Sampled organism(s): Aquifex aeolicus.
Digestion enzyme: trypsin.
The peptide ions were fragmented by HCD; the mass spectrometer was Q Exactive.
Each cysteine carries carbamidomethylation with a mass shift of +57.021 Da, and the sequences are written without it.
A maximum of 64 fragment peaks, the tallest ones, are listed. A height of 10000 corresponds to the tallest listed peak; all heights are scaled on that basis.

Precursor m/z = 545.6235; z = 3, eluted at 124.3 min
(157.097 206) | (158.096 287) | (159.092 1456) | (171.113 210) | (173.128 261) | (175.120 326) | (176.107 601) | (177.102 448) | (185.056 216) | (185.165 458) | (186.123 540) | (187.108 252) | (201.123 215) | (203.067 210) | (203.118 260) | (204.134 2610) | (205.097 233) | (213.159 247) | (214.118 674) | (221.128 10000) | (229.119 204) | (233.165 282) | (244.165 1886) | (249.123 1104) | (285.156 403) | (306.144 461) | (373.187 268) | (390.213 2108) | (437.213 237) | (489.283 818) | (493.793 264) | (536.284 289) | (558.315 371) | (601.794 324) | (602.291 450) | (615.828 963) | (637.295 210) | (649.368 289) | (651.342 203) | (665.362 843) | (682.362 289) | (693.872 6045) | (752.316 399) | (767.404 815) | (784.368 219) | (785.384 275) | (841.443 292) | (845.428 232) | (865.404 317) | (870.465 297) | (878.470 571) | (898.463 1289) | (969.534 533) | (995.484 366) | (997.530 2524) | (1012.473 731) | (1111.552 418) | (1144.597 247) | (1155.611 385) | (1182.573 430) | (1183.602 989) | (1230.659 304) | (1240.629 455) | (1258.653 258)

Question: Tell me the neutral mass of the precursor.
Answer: Mass (neutral) 1633.849 Da, computed as (m/z − 1.00728) × 3.

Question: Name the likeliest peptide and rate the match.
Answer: TFGVDEDRLIVWGK (prob. 99%)

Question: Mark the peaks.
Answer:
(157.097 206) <int(GV)> | (158.096 287) <none> | (159.092 1456) <Imm-W> | (171.113 210) <none> | (173.128 261) <none> | (175.120 326) <none> | (176.107 601) <none> | (177.102 448) <int(FG-CO)> | (185.056 216) <none> | (185.165 458) <int(IV-CO)> | (186.123 540) <y2-H2O> | (187.108 252) <y2-NH3> | (201.123 215) <none> | (203.067 210) <none> | (203.118 260) <none> | (204.134 2610) <y2> | (205.097 233) <int(FG)> | (213.159 247) <int(IV)> | (214.118 674) <none> | (221.128 10000) <a2> | (229.119 204) <none> | (233.165 282) <none> | (244.165 1886) <none> | (249.123 1104) <b2> | (285.156 403) <none> | (306.144 461) <b3> | (373.187 268) <y3-NH3> | (390.213 2108) <y3> | (437.213 237) <none> | (489.283 818) <y4> | (493.793 264) <y8^2+> | (536.284 289) <none> | (558.315 371) <y9^2+> | (601.794 324) <none> | (602.291 450) <none> | (615.828 963) <y10^2+> | (637.295 210) <none> | (649.368 289) <none> | (651.342 203) <none> | (665.362 843) <y11^2+> | (682.362 289) <none> | (693.872 6045) <y12^2+> | (752.316 399) <none> | (767.404 815) <y13^2+> | (784.368 219) <none> | (785.384 275) <none> | (841.443 292) <none> | (845.428 232) <none> | (865.404 317) <none> | (870.465 297) <none> | (878.470 571) <none> | (898.463 1289) <none> | (969.534 533) <none> | (995.484 366) <none> | (997.530 2524) <none> | (1012.473 731) <none> | (1111.552 418) <none> | (1144.597 247) <none> | (1155.611 385) <none> | (1182.573 430) <none> | (1183.602 989) <none> | (1230.659 304) <y10> | (1240.629 455) <none> | (1258.653 258) <none>